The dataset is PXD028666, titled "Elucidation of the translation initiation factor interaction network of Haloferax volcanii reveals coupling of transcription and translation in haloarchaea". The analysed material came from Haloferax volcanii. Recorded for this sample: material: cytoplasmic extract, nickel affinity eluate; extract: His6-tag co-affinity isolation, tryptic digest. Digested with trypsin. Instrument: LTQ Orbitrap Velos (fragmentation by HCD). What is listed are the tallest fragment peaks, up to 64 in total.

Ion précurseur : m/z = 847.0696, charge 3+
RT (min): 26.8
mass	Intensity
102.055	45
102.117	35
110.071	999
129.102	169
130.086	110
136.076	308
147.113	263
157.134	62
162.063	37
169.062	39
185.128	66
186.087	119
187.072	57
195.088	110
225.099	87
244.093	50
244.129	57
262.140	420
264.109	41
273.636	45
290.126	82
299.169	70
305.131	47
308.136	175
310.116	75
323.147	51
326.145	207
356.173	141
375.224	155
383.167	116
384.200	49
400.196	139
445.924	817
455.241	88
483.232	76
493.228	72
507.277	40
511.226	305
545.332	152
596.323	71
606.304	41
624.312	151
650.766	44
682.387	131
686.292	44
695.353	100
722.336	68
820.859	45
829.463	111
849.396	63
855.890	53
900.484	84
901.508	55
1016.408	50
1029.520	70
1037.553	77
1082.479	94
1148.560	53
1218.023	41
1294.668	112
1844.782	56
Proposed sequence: TSHGQLAGSGEGYGAEHAFHVALDK
Probability correct: 0.99
Chemical formula: C110H163N33O37; Mass error: -0.7 ppm; Share of listed intensity explained: 73%; Bond coverage: 15 of 24; Precursor neutral mass: 2538.187 Da
Explained peaks:
- y1 +K, 147.113
- y2 +D, 262.140
- y3 +L, 375.224
- y5 +VA, 545.332
- y6 +H, 682.387
- y7 +F, 829.463
- y8 +A, 900.484
- y9 +H, 1037.553
- y12 +GAE, 1294.668
- b3 +TSH, 326.145
- b4 +G, 383.167
- b5 +Q, 511.226
- b6 +L, 624.312
- b7 +A, 695.353
- b12, 1082.479
- b18^2, 855.890
- y1-H2O, 129.102
- y1-NH3, 130.086
- y2-H2O, 244.129
- b3-H2O, 308.136
- b6-H2O, 606.304
- a5, 483.232
- internal-LA-CO, 157.134
- internal-GE-H2O, 169.062
- internal-LA, 185.128
- internal-GQ, 186.087
- internal-GE, 187.072
- internal-HG, 195.088
- internal-SH, 225.099
- internal-GEG, 244.093
- internal-GQL, 299.169
- internal-HGQ, 323.147
- internal-HAF, 356.173
- internal-AFHV, 455.241
- internal-HAFH, 493.228
- imm. E, 102.055
- imm. H, 110.071
- imm. Y, 136.076